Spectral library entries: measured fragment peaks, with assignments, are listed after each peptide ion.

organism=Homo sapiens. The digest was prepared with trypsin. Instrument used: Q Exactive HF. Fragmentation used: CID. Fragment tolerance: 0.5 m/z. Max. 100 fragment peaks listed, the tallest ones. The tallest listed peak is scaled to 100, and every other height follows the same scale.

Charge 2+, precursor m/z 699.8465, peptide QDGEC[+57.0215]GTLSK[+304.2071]
301.12	2	b3+
336.19	3	?
338.25	2	?
412.19	3	b4-H2O+
413.18	3	b4-NH3+
430.12	7	b4+
451.29	37	y1+
452.27	3	y1+ isotope
476.20	3	?
485.32	8	?
506.29	2	?
520.38	3	?
532.40	3	?
537.27	2	?
538.32	100	y2+
539.24	9	y2+ isotope
550.54	3	?
555.09	4	?
573.12	8	b5-NH3+
577.29	4	?
578.25	6	?
584.19	3	?
585.68	4	?
588.12	4	?
590.20	5	b5+
602.04	2	?
612.20	3	?
629.05	2	?
630.17	5	b6-NH3+
635.90	3	?
638.32	3	?
647.41	11	?
648.34	4	?
649.37	9	?
650.40	8	?
651.46	45	y3+
652.68	3	?
654.27	4	?
659.03	3	?
660.24	4	?
664.66	13	?
665.31	2	?
667.06	5	?
667.88	6	?
668.97	19	?
669.92	4	?
673.27	9	?
678.00	7	?
678.79	6	?
681.67	11	?
682.39	49	?
683.42	4	?
685.17	4	?
687.53	7	?
690.86	69	prec-H2O++
691.78	7	?
713.19	22	?
714.16	4	?
730.22	4	b7-H2O+
731.22	14	b7-NH3+
748.27	4	b7+
749.44	3	?
750.32	6	?
751.52	4	?
752.48	9	y4+
760.68	2	?
791.47	4	y5-H2O+
798.32	3	?
808.38	2	?
809.49	23	y5+
810.45	4	y5+ isotope
826.32	21	?
827.24	2	?
843.27	9	b8-H2O+
844.28	3	?
861.25	10	b8+
862.39	4	b8+ isotope
881.28	15	?
882.03	6	?
897.47	2	?
912.33	2	?
913.35	5	?
930.43	5	b9-H2O+
931.37	4	?
948.35	8	b9+
968.88	2	?
969.53	20	y6+
970.54	7	y6+ isotope
971.70	5	?
1063.55	3	?
1098.58	2	y7+
1155.63	3	y8+
1169.61	2	?
1237.58	2	?
1238.59	4	?
1239.60	3	?
1240.64	3	?
1241.64	9	?
1242.67	5	?
1243.70	6	?
Reliability: 0.99